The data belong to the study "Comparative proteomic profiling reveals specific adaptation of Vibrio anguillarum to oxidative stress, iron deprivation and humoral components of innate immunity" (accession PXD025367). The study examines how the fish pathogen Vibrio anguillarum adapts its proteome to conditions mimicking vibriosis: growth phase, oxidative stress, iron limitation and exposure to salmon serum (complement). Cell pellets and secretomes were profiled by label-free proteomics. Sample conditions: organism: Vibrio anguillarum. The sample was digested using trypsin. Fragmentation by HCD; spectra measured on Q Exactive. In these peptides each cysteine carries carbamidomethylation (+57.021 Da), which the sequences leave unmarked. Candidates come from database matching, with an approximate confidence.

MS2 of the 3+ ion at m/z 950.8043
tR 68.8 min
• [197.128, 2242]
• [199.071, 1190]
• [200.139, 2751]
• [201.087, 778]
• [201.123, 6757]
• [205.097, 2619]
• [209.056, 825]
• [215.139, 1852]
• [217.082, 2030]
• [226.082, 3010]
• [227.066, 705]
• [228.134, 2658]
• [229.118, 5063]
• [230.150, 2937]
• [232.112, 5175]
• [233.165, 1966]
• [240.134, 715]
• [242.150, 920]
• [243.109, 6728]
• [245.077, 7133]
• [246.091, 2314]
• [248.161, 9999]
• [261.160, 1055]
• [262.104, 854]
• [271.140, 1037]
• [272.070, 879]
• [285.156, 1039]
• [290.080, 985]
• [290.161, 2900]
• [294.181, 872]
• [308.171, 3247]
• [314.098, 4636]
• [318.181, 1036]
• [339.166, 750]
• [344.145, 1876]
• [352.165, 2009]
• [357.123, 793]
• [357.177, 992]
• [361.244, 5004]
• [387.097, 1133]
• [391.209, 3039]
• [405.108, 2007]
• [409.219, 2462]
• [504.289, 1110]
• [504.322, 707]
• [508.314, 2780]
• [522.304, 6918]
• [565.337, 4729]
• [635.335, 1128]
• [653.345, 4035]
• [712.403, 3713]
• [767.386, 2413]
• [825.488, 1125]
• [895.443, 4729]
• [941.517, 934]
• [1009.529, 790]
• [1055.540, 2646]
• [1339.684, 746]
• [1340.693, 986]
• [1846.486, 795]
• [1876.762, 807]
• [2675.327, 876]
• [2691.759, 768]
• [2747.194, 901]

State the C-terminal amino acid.
K, lysine.

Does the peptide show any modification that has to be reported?
Modifications to report: none.

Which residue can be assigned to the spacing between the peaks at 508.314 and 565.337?
Delta = 57.023; match: glycine (G) (residue mass 57.021).

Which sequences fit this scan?
HGITIMNQIDECVGNLDDLFGFLTK (very strong, 99%)

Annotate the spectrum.
int(IT-H2O) = 197.13; int(NL-CO) = 200.14; int(ID-CO) = 201.12; int(FG) = 205.10; int(IT) = 215.14; int(DE-CO) = 217.08; int(DE-H2O) = 227.07; int(NL) = 228.13; int(ID) = 229.12; y(2)-H2O+ = 230.15; int(LF-CO) = 233.17; int(QI) = 242.15; int(NQ) = 243.11; int(DE) = 245.08; int(MN) = 246.09; y(2)+ = 248.16; int(LF) = 261.16; int(VGN) = 271.14; int(EC-H2O) = 272.07; int(GNL) = 285.16; int(EC) = 290.08; b(3)-H2O+ = 290.16; b(3)+ = 308.17; int(LFG) = 318.18; int(LDD) = 344.15; int(FGF) = 352.17; int(QID) = 357.18; y(3)+ = 361.24; int(DEC-H2O) = 387.10; b(4)-H2O+ = 391.21; int(DEC) = 405.11; b(4)+ = 409.22; b(5)-H2O+ = 504.29; y(4)+ = 508.31; b(5)+ = 522.30; y(5)+ = 565.34; b(6)-H2O+ = 635.34; b(6)+ = 653.35; y(6)+ = 712.40; b(7)+ = 767.39; y(7)+ = 825.49; b(8)+ = 895.44; y(9)+ = 1055.54; y(12)+ = 1339.68; y(12)+ M+1 = 1340.69